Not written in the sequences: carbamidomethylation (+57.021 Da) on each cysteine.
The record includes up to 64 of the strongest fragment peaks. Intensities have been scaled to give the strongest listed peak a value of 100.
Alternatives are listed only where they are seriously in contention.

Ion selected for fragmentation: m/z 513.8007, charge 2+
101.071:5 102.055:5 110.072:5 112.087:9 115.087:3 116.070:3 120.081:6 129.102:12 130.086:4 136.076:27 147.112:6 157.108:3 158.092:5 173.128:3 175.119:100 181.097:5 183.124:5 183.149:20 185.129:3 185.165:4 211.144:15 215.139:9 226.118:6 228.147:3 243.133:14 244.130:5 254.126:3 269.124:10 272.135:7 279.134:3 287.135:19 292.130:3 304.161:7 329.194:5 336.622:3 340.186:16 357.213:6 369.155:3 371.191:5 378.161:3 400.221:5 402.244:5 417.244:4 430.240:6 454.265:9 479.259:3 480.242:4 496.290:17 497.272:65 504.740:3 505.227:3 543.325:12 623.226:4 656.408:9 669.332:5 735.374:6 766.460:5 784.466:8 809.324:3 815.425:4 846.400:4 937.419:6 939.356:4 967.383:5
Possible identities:
  LEQILTPGR	near certain
Modifications: none
Chemical formula: C45H79N13O14
Intensity explained: 35%
Observed mass: 1025.587 Da
Order not shown by the fragments: L1-E2, P7-G8
Peak annotations: 101.071 is Q immonium; 102.055 is E immonium; 112.087 is R-NH3 immonium; 157.108 is y1-H2O; 158.092 is y1-NH3; 175.119 is y1; 215.139 is a2; 243.133 is b2; 329.194 is y3; 371.191 is b3; 430.240 is y4; 543.325 is y5; 656.408 is y6; 766.460 is y7-H2O; 784.466 is y7

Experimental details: Protein digestion was performed with trypsin. Charge deconvolution was applied to those fragments whose charge was readable.